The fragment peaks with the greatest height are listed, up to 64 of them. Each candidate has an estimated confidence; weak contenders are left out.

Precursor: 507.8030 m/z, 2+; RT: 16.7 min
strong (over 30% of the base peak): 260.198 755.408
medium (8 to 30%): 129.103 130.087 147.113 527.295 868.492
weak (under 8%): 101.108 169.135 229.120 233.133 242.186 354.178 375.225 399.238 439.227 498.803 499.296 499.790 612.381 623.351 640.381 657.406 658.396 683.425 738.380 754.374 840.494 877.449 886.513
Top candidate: RLEQLDLK (very high, 99%)
PTMs: none | Molecular formula: C44H79N13O14 | Error: +4.4 ppm | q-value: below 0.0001 | Stretches of unproven order: R1-E3
Ion assignments: 101.108 imm K | 129.103 y1-H2O | 130.087 y1-NH3 | 147.113 y1 | 229.120 int. LD | 242.186 y2-H2O | 260.198 y2 | 375.225 y3 | 399.238 b3 | 527.295 b4 | 612.381 a5 | 623.351 b5-NH3 | 640.381 b5 | 738.380 b6-NH3 | 755.408 b6 | 840.494 a7 | 868.492 b7

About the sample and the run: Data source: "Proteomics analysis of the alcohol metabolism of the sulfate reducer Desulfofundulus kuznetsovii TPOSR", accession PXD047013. Taxonomy: Desulfofundulus sp. TPOSR. The proteins had been digested by trypsin. Tandem mass spectra were obtained on Orbitrap Exploris 480 by means of HCD fragmentation.